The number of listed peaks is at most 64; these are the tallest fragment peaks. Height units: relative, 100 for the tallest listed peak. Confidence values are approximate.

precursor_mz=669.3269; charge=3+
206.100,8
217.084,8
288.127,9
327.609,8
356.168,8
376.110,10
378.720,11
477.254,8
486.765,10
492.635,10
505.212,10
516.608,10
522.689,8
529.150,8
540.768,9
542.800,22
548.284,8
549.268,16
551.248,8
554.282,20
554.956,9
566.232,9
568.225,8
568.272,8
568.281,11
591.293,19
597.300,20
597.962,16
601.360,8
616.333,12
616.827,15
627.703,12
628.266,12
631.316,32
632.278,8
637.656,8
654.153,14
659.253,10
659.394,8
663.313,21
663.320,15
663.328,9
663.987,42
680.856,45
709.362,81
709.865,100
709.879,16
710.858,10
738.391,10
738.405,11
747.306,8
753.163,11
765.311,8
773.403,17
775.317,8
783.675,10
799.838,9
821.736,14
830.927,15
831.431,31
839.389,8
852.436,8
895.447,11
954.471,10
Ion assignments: 542.80 is y11 2+, 616.33 is y12 2+, 680.86 is y13 2+, 709.36 is y14 2+, 773.40 is y15 2+, 830.93 is y16 2+, 895.45 is y17 2+, 597.30 is y17 3+, 217.08 is b2, 775.32 is b7, 839.39 is b16 2+, 738.41 is y8-NH3, 954.47 is y10-NH3, 477.25 is y10-H2O 2+, 628.27 is b6-H2O, 663.32 is parent-H2O 3+, 709.87 is y14 2+ iso1, 831.43 is y16 2+ iso1
Match: DTEDKGEFLSEGGGVRGPR, 0.90
Modified residues: none
Elemental formula: C83H132N26O32
Error: +4.4 ppm
Cleavages seen: 8 of 18
Precursor neutral mass: 2004.959 Da

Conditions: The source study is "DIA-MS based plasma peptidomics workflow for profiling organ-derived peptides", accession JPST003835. Origin (species): Mus musculus. Sample conditions: material: plasma; extract: endogenous peptide extract. The peptides under study were measured in the absence of a protease digestion step. Measured on timsTOF HT.